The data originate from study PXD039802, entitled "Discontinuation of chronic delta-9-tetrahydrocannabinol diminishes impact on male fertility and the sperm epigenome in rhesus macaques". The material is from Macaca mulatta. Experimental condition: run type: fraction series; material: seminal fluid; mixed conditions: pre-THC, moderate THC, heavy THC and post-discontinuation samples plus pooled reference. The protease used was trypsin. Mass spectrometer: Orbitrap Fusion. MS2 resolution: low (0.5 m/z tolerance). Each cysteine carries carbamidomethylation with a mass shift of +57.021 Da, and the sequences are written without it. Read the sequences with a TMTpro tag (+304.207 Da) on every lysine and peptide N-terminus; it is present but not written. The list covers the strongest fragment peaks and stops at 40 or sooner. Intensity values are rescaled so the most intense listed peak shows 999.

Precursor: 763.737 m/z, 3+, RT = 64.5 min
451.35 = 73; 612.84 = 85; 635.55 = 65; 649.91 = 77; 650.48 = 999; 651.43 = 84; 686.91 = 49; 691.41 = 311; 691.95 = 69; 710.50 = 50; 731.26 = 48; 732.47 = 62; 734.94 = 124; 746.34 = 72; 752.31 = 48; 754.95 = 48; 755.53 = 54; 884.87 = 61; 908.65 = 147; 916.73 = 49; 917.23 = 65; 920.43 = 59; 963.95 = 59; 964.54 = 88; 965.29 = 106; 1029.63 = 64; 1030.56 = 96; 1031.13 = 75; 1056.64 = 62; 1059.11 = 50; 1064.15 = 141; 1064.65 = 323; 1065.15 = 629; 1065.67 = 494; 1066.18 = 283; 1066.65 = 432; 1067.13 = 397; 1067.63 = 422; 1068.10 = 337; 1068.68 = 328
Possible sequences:
* GSVACECRPGFELAK: 0.99
Mods: only the fixed ones
Calculated mass: 2288.1903 Da
Intensity explained: 18%
Cleavages seen: 5 of 14
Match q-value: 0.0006
Residues whose order the peaks leave open: S2-E6, C7-R8, P9-E12, L13-A14
Peaks accounted for: 1065.67 = y7, 691.41 = y9²⁺, 908.65 = b6, 964.54 = y14²⁺, 612.84 = b8²⁺, 451.35 = y1, 635.55 = y3